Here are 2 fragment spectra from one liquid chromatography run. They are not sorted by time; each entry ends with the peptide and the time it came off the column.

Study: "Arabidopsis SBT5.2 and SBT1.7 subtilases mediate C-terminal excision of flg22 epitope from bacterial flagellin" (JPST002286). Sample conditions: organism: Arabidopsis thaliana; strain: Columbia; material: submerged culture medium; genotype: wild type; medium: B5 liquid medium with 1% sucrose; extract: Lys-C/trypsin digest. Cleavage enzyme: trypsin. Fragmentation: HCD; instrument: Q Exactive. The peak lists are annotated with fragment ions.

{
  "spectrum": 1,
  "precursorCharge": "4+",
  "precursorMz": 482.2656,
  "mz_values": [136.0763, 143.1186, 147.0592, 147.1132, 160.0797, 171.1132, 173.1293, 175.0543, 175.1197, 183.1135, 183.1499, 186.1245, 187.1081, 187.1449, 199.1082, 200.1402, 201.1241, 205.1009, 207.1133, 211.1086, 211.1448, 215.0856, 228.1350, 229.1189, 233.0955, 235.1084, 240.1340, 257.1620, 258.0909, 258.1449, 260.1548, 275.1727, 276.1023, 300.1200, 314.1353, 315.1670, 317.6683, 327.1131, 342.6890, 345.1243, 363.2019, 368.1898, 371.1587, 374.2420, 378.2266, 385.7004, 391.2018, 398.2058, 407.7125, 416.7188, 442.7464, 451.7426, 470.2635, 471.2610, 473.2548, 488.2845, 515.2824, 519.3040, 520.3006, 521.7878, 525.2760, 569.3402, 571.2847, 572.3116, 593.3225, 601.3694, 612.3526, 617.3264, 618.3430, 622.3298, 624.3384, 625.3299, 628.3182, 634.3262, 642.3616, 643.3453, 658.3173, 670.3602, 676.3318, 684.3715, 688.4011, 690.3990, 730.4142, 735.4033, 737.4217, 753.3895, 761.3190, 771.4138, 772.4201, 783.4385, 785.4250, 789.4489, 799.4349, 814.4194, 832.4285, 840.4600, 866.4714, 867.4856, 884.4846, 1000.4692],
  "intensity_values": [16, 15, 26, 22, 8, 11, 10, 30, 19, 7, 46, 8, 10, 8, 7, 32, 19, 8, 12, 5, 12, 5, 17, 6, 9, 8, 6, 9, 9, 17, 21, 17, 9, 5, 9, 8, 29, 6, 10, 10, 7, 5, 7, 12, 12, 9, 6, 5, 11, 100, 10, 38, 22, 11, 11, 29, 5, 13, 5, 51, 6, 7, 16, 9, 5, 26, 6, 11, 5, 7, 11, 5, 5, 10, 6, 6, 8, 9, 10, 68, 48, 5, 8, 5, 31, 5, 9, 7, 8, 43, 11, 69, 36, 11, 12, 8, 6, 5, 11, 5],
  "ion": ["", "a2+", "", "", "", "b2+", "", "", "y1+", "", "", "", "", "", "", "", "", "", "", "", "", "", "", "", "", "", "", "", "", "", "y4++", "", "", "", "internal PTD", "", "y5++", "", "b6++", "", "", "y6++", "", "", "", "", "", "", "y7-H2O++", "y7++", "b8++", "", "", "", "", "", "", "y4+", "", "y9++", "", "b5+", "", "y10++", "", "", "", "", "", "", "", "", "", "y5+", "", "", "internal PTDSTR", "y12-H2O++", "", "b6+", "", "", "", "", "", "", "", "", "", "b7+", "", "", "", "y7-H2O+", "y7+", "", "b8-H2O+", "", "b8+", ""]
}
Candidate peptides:
1. IGRIEDVTPIPTDSTRR (0.99)
Eluted at 34.0 min

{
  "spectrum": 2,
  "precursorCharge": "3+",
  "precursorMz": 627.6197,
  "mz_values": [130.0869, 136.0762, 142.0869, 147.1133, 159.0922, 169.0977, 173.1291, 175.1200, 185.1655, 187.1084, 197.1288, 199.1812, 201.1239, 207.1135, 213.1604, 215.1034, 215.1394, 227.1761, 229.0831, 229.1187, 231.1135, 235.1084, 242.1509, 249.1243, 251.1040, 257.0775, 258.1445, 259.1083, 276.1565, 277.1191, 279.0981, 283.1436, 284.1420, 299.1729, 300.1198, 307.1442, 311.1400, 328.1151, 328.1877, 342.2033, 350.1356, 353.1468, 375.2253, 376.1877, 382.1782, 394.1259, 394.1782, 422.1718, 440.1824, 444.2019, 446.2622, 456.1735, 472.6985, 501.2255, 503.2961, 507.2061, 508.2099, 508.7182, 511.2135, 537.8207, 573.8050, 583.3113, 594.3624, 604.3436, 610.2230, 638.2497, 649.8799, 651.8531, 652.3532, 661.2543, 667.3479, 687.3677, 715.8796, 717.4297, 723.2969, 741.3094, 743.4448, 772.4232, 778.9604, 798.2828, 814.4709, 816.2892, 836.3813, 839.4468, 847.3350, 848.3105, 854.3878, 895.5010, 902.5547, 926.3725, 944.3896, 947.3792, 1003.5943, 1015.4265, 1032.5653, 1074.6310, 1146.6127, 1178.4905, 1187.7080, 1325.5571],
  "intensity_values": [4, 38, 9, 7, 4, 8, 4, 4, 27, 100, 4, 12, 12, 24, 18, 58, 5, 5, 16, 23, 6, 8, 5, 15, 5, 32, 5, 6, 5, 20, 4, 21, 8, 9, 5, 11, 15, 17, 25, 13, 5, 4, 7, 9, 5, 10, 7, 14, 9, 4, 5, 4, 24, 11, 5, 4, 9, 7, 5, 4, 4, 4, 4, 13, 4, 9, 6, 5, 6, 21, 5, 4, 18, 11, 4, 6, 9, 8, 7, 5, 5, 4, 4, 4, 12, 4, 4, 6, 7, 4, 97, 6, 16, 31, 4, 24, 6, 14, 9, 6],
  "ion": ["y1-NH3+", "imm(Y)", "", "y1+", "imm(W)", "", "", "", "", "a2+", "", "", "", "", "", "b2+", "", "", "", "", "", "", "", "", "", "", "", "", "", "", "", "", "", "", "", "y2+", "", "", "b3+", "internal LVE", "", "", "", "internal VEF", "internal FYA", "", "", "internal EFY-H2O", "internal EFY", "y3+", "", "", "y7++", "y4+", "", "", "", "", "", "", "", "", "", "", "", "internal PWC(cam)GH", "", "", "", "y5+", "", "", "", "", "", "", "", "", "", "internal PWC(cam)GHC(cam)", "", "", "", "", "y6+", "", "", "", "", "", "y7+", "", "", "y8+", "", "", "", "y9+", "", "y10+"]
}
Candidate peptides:
1. DVLVEFYAPWC(cam)GHC(cam)K (0.99)
Eluted at 64.6 min